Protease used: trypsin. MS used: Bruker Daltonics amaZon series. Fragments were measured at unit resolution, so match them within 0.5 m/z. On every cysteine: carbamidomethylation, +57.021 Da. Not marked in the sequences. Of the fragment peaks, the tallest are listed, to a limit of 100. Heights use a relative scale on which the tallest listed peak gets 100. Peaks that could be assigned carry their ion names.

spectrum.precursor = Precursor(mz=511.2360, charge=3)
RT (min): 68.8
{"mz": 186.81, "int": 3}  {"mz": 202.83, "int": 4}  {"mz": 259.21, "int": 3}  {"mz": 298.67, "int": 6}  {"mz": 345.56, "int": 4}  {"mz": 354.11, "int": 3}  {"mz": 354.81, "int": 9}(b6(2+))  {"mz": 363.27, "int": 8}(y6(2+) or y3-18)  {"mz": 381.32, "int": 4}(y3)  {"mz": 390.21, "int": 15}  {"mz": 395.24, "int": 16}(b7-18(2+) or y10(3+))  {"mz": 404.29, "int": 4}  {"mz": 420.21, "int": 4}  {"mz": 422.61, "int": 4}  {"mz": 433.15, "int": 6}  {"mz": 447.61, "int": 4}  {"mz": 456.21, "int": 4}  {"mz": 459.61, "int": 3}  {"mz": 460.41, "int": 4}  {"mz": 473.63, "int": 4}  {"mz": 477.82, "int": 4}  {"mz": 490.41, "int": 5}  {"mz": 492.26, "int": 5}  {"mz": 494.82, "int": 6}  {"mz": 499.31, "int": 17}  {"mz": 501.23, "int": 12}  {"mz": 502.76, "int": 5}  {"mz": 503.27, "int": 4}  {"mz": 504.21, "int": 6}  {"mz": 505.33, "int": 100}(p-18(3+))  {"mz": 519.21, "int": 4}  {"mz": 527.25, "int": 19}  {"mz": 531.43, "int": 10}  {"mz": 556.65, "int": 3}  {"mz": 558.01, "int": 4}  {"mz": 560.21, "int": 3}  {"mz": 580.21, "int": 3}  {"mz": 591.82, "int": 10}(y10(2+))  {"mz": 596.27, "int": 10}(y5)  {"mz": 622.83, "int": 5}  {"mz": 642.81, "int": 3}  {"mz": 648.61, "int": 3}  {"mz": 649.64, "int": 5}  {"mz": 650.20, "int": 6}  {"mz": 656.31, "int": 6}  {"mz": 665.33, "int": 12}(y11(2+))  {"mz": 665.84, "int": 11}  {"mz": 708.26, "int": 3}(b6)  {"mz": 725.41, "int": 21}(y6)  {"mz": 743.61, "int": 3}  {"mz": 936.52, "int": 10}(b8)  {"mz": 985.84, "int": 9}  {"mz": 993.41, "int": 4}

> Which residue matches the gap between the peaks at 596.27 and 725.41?
Gap 129.14: glutamate (E), residue mass 129.04.

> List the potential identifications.
DSFKETVETNFSK
How sure: 0.99
Runners-up: none